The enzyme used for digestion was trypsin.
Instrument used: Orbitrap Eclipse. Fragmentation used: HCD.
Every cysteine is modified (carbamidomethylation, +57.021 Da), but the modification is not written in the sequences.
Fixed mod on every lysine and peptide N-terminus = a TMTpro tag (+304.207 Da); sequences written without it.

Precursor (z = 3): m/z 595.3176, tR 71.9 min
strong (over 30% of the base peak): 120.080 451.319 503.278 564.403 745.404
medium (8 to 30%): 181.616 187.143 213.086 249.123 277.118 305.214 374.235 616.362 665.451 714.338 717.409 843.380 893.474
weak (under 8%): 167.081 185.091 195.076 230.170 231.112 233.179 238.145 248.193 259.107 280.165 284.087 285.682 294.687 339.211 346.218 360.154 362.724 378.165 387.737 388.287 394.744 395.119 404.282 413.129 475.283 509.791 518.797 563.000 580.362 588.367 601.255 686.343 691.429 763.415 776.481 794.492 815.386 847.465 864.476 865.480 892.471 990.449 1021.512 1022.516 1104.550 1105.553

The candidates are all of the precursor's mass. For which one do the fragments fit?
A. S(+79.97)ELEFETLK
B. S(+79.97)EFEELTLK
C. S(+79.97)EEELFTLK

S(+79.97)ELEFETLK, labeled A. In terms of matched b and y ions, the counts are 8 for A, 4 for B and 4 for C.

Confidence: 99%
Fragment ions:
| m/z | ion |
|---|---|
| 120.080 | imm(F) |
| 249.123 | internal EF-CO |
| 259.107 | internal EF-H2O |
| 277.118 | internal EF |
| 305.214 | tag ion |
| 360.154 | internal FET-H2O |
| 378.165 | internal FET |
| 451.319 | y1 |
| 503.278 | b2-H3PO4 |
| 564.403 | y2 |
| 601.255 | b2 |
| 616.362 | b3-H3PO4 |
| 665.451 | y3 |
| 686.343 | a3 |
| 714.338 | b3 |
| 745.404 | b4-H3PO4 |
| 776.481 | y4-H2O |
| 794.492 | y4 |
| 815.386 | a4 |
| 843.380 | b4 |
| 892.471 | b5-H3PO4 |
| 990.449 | b5 |
| 1021.512 | b6-H3PO4 |